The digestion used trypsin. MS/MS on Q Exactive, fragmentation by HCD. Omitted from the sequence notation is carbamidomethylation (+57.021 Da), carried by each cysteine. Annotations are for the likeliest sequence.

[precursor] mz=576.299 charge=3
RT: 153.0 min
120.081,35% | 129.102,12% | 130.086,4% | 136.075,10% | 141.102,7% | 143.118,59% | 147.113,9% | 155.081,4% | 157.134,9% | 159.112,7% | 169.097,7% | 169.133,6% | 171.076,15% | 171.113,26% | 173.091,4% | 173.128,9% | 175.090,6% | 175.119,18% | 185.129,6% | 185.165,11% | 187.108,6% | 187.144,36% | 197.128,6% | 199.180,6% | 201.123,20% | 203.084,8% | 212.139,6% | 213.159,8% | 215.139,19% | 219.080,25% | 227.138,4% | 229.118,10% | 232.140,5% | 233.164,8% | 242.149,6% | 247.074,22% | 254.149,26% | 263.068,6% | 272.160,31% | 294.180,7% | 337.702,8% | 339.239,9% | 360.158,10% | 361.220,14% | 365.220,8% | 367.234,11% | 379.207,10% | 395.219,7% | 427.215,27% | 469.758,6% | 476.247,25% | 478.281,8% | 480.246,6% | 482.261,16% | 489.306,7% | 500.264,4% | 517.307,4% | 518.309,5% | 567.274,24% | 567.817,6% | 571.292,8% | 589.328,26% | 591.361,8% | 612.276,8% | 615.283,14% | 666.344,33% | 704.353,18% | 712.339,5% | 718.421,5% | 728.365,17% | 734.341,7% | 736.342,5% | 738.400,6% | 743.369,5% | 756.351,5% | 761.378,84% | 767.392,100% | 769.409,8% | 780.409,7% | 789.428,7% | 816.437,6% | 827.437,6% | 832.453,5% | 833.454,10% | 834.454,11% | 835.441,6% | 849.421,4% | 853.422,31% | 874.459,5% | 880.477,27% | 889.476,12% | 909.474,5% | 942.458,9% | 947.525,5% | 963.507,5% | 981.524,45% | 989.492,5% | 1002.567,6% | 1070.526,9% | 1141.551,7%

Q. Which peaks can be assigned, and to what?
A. y1 = 175.119, b2 = 242.149, y3 = 361.220, b3 = 379.207, b7²⁺ = 427.215, y4 = 476.247, b4 = 478.281, y5 = 589.328, b5 = 591.361, y6 = 704.353, b6 = 738.400, y13²⁺ = 743.369, y7 = 761.378, b7-CH4SO = 789.428, b7 = 853.422, y8 = 874.459, y9 = 989.492

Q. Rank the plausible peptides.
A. LQHVLM[Oxidation]DLGDLDSVR 0.99
Likely co-fragmented peptide: GITLTVSDAFK/2 at m/z 576.32, with y1 = 147.113, b2 = 171.113, b3 = 272.160, y2 = 294.180, y3 = 365.220, y4 = 480.246, y5 = 567.274, y6 = 666.344, y7 = 767.392, y8 = 880.477, y9 = 981.524